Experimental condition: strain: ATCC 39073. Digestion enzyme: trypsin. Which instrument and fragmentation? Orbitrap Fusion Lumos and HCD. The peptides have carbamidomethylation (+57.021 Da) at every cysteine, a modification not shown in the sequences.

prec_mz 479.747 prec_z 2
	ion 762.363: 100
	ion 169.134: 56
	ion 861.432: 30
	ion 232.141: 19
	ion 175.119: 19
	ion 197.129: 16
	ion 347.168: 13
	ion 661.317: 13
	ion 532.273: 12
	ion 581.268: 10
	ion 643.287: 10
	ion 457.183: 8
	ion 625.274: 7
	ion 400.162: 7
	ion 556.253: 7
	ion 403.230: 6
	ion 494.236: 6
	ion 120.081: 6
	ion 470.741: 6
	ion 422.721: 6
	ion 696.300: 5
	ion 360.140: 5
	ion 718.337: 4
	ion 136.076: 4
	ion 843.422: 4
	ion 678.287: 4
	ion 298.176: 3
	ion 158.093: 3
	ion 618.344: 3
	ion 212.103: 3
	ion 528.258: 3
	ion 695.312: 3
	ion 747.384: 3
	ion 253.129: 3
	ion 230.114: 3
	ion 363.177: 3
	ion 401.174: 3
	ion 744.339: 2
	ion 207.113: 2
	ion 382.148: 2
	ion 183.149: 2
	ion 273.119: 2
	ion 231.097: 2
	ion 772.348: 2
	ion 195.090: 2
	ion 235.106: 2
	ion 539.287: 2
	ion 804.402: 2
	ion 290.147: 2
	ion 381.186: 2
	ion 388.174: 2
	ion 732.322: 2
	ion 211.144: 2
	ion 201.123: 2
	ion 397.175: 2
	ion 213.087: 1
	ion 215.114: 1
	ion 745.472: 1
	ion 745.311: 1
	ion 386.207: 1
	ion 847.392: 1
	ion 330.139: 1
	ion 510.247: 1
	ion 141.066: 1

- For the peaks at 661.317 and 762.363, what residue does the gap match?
  Difference 101.046, in line with threonine (T) (residue mass 101.048).

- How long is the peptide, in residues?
  The peptide is 8 residues long.

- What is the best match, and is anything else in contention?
  PVTEEIDR
Probability correct: 99%

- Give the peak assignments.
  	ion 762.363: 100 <y6>
	ion 169.134: 56 <a2>
	ion 861.432: 30 <y7>
	ion 232.141: 19 <unknown>
	ion 175.119: 19 <y1>
	ion 197.129: 16 <b2>
	ion 347.168: 13 <unknown>
	ion 661.317: 13 <y5>
	ion 532.273: 12 <y4>
	ion 581.268: 10 <unknown>
	ion 643.287: 10 <unknown>
	ion 457.183: 8 <unknown>
	ion 625.274: 7 <unknown>
	ion 400.162: 7 <unknown>
	ion 556.253: 7 <unknown>
	ion 403.230: 6 <y3>
	ion 494.236: 6 <unknown>
	ion 120.081: 6 <unknown>
	ion 470.741: 6 <precursor-H2O 2+>
	ion 422.721: 6 <unknown>
	ion 696.300: 5 <unknown>
	ion 360.140: 5 <int TEE>
	ion 718.337: 4 <unknown>
	ion 136.076: 4 <unknown>
	ion 843.422: 4 <y7-H2O>
	ion 678.287: 4 <unknown>
	ion 298.176: 3 <b3>
	ion 158.093: 3 <y1-NH3>
	ion 618.344: 3 <unknown>
	ion 212.103: 3 <unknown>
	ion 528.258: 3 <unknown>
	ion 695.312: 3 <unknown>
	ion 747.384: 3 <unknown>
	ion 253.129: 3 <unknown>
	ion 230.114: 3 <unknown>
	ion 363.177: 3 <unknown>
	ion 401.174: 3 <unknown>
	ion 744.339: 2 <unknown>
	ion 207.113: 2 <unknown>
	ion 382.148: 2 <unknown>
	ion 183.149: 2 <unknown>
	ion 273.119: 2 <y2-NH3>
	ion 231.097: 2 <int TE>
	ion 772.348: 2 <unknown>
	ion 195.090: 2 <unknown>
	ion 235.106: 2 <unknown>
	ion 539.287: 2 <unknown>
	ion 804.402: 2 <unknown>
	ion 290.147: 2 <y2>
	ion 381.186: 2 <unknown>
	ion 388.174: 2 <unknown>
	ion 732.322: 2 <unknown>
	ion 211.144: 2 <unknown>
	ion 201.123: 2 <int VT>
	ion 397.175: 2 <unknown>
	ion 213.087: 1 <int TE-H2O>
	ion 215.114: 1 <unknown>
	ion 745.472: 1 <unknown>
	ion 745.311: 1 <unknown>
	ion 386.207: 1 <y3-NH3>
	ion 847.392: 1 <unknown>
	ion 330.139: 1 <unknown>
	ion 510.247: 1 <unknown>
	ion 141.066: 1 <unknown>

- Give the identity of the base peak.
  m/z 762.363: y6, the last 6 residues (TEEIDR), charge 1+.

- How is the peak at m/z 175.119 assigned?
  Assignment for m/z 175.119: y1, i.e. the last residue (R), charge 1+.